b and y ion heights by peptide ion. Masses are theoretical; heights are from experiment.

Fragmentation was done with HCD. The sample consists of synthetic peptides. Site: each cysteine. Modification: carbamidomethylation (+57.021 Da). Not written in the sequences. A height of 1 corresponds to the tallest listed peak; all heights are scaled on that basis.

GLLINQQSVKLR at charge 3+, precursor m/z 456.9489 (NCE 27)
171.113|0.19 = b2
175.119|0.05 = y1
284.197|0.14 = b3
288.203|0.05 = y2
365.732|0.02 = y6++
416.298|0.06 = y3
429.761|0.07 = y7++
486.783|1.00 = y8++
515.366|0.03 = y4
543.325|0.88 = y9++
599.867|0.77 = y10++
602.398|0.14 = y5
730.457|0.14 = y6
858.516|0.07 = y7
972.559|0.10 = y8

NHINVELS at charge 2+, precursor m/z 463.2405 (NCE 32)
106.050|0.36 = y1
110.071|0.37 = immonium H
219.134|0.27 = y2
252.109|0.79 = b2
365.193|0.64 = b3
479.236|0.74 = b4
561.288|0.19 = y5
578.305|1.00 = b5
707.347|0.93 = b6
820.431|0.05 = b7

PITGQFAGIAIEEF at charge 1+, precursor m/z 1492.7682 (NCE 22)
497.272|0.07 = b5
644.340|0.13 = b6
715.377|0.39 = b7
772.399|0.19 = b8
778.398|0.03 = y7
849.435|0.08 = y8
885.483|1.00 = b9
956.520|0.67 = b10
996.504|0.11 = y9
1069.604|0.85 = b11
1181.584|0.06 = y11
1198.647|0.43 = b12
1282.631|0.09 = y12
1327.689|0.46 = b13

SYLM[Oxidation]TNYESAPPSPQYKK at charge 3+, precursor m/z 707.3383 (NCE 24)
251.103|0.45 = b2
364.187|0.16 = b3
472.764|0.57 = y8++
508.282|0.01 = y9++
511.222|0.09 = b4
551.798|0.06 = y10++
612.270|0.01 = b5
697.851|0.11 = y12++
754.873|0.13 = y13++
805.396|0.49 = y14++
847.467|0.13 = y7
878.914|0.74 = y15++
889.376|0.04 = b7
935.456|1.00 = y16++
944.520|0.30 = y8
1015.557|0.01 = y9
1102.589|0.04 = y10
1176.488|0.04 = b10

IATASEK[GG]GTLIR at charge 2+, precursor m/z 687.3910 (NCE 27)
175.119|0.29 = y1
185.128|0.26 = b2
286.176|0.18 = b3
288.203|0.25 = y2
357.213|0.08 = b4
401.287|0.09 = y3
444.245|0.03 = b5
465.772|0.03 = y7++
502.335|0.09 = y4
509.288|0.31 = y8++
544.807|0.19 = y9++
559.356|0.42 = y5
573.288|0.04 = b6
595.330|1.00 = y10++
630.849|0.60 = y11++
801.494|0.30 = y6
815.426|0.14 = b7
872.447|0.04 = b8
930.537|0.26 = y7
973.495|0.04 = b9
1017.569|0.91 = y8
1088.606|0.39 = y9
1189.654|0.38 = y10
1199.663|0.08 = b11
1260.691|0.07 = y11

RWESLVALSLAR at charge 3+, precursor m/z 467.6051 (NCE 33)
175.119|0.20 = y1
246.156|0.09 = y2
280.182|0.01 = y5++
343.188|0.01 = b2
359.240|0.17 = y3
386.211|0.02 = b6++
421.730|0.02 = b7++
446.272|0.92 = y4
472.230|0.06 = b3
559.262|0.31 = b4
559.356|0.54 = y5
630.393|0.91 = y6
672.346|1.00 = b5
729.462|0.13 = y7
771.415|0.41 = b6
842.452|0.37 = b7
955.536|0.02 = b8

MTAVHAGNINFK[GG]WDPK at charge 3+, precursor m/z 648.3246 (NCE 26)
147.113|0.08 = y1
233.095|0.07 = b2
244.166|1.00 = y2
304.133|0.05 = b3
359.193|0.04 = y3
391.684|0.02 = b8++
403.201|0.02 = b4
448.226|0.02 = b9++
467.743|0.03 = y6++
505.248|0.04 = b10++
524.764|0.02 = y7++
540.260|0.04 = b5
545.272|0.15 = y4
581.306|0.02 = y8++
611.297|0.05 = b6
699.851|0.07 = b12++
702.357|0.02 = y11++
770.886|0.12 = y12++
782.361|0.15 = b8
787.410|0.11 = y5
820.421|0.04 = y13++
850.404|0.37 = b14++
855.939|0.12 = y14++
895.445|0.12 = b9
898.930|0.02 = b15++
906.463|0.14 = y15++
934.478|0.13 = y6
1009.488|0.10 = b10
1048.521|0.10 = y7
1156.557|0.09 = b11